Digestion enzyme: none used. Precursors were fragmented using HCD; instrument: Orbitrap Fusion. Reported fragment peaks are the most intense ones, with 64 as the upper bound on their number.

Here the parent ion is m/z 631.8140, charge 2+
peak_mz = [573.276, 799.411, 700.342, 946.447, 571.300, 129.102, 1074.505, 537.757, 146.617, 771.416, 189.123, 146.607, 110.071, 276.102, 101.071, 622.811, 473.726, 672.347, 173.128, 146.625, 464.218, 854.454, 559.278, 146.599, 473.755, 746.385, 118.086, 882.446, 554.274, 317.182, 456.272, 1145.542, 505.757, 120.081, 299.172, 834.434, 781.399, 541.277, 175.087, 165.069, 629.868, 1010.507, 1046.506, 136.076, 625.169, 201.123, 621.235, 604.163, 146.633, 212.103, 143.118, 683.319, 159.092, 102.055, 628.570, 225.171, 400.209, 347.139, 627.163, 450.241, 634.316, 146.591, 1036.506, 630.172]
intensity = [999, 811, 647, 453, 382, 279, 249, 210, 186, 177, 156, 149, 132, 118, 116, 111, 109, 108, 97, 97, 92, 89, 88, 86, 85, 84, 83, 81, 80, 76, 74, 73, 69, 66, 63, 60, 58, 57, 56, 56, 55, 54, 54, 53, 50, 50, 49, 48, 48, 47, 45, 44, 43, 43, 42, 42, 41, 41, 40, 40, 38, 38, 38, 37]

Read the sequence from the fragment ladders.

A precursor at m/z 631.8140 with charge 2+ means a neutral mass of 1261.613 Da.

The y ions, taken from the C-terminus, build up from water plus a proton (19.018):
y1 118.086: +99.068 = V
y2 189.123: +71.037 = A
y3 317.182: +128.059 = Q
y4 464.218: +147.036 = M(+15.99)
From the end of the y ladder to the whole peptide (MH+): 798.40 = an unresolved gap

b series, N-terminal residue first, counted from a proton (1.007):
b? 456.272: +455.265 = an unresolved gap
b? 571.300: +115.028 = D
b? 700.342: +129.042 = E
b? 799.411: +99.069 = V
b? 946.447: +147.036 = M(+15.99)
b? 1074.505: +128.058 = Q
b? 1145.542: +71.037 = A
Beyond the last b ion, up to the whole peptide (MH+, less water): 99.07 = V

From these steps alone: [455.265 Da]DEVM[+15.9949]QAV.

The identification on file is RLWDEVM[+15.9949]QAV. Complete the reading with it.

455.265 Da is RLW, whose residues add up to 455.264.
Whole peptide: calculated 1261.613 Da, measured 1261.613.

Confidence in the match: firm, 99%
Matched peaks: 118.086 y(1); 189.123 y(2); 317.182 y(3); 464.218 y(4); 456.272 b(3); 571.300 b(4); 700.342 b(5); 799.411 b(6); 400.209 b(6) 2+; 946.447 b(7); 473.726 b(7) 2+; 1074.505 b(8); 537.757 b(8) 2+; 1145.542 b(9); 573.276 b(9) 2+; 299.172 y(3)-H2O; 554.274 b(4)-NH3; 683.319 b(5)-NH3; 781.399 b(6)-H2O; 882.446 b(7)-CH4SO; 1010.507 b(8)-CH4SO; 672.347 a(5); 771.416 a(6); 1046.506 a(8); 622.811 precursor-H2O 2+; 276.102 int M[+15.9949]Q; 347.139 int M[+15.9949]QA; 101.071 imm(Q); 102.055 imm(E); 159.092 imm(W)